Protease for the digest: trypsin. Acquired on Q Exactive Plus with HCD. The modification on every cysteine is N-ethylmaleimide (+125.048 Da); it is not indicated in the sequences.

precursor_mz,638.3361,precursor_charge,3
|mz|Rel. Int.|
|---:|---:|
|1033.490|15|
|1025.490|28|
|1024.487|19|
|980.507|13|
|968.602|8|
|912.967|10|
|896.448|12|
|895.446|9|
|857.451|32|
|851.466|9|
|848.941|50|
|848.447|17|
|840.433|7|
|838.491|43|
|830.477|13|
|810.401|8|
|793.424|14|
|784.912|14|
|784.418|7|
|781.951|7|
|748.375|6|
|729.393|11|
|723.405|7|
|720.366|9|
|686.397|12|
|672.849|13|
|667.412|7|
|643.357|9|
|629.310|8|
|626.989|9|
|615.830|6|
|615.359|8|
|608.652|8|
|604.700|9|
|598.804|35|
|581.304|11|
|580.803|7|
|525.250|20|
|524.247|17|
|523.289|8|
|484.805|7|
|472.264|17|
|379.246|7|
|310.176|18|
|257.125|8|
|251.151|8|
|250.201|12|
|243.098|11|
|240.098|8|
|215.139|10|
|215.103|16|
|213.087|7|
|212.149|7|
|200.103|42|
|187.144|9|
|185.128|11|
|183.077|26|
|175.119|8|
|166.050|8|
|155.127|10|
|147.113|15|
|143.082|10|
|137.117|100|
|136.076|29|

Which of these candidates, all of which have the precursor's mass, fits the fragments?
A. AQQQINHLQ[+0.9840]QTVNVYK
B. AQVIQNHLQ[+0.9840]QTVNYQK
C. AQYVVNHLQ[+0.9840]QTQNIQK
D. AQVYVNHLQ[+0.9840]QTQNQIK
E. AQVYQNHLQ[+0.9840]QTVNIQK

Option A. Number of matched b and y ions: 12 for A, 4 for B, 3 for C, 3 for D and 4 for E.

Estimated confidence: probable, 95%
Fragment annotation: 136.076 imm(Y); 147.113 y1; 183.077 b2-17; 200.103 b2; 310.176 y2; 523.289 y4; 615.830 y10^2+; 672.849 y11^2+; 723.405 y6; 729.393 y12^2+; 784.418 y13-18^2+; 784.912 y13-17^2+; 793.424 y13^2+; 848.447 y14-18^2+; 848.941 y14-17^2+; 851.466 y7; 857.451 y14^2+; 912.967 y15-17^2+; 980.507 y8